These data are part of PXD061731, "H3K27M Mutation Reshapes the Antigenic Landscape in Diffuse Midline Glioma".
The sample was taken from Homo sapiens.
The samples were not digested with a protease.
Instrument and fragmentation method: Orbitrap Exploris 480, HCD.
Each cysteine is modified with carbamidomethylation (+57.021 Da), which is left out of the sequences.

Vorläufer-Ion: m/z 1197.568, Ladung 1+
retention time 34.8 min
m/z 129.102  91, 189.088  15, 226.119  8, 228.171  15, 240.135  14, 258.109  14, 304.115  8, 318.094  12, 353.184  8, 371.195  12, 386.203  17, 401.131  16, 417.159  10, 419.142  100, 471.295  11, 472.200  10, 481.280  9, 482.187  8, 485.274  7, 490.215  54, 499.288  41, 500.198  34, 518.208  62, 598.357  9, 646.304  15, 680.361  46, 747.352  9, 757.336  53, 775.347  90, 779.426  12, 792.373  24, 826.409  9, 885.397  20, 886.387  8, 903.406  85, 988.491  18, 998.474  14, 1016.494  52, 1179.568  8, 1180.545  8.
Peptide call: TSDDVKEQIY
Probability: 0.99
Also possible: none close
Modifications: none | Formula: C51H80N12O21 | Matched intensity: 79% | Backbone bonds with an ion: 8 of 9 | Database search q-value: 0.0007 | Neutral mass: 1196.561 Da
Annotation: [(189.088, "b_2"), (228.171, "int VK"), (258.109, "int EQ"), (304.115, "b_3"), (318.094, "int SDD"), (353.184, "int EQI-H2O"), (371.195, "int EQI"), (386.203, "int KEQ"), (417.159, "int SDDV"), (419.142, "b_4"), (485.274, "int VKEQ"), (490.215, "a_5"), (499.288, "int KEQI"), (500.198, "b_5-H2O"), (518.208, "b_5"), (646.304, "b_6"), (680.361, "y_5"), (747.352, "a_7"), (757.336, "b_7-H2O"), (775.347, "b_7"), (779.426, "y_6"), (885.397, "b_8-H2O"), (886.387, "b_8-NH3"), (903.406, "b_8"), (988.491, "a_9"), (998.474, "b_9-H2O"), (1016.494, "b_9"), (1180.545, "parent-NH3")]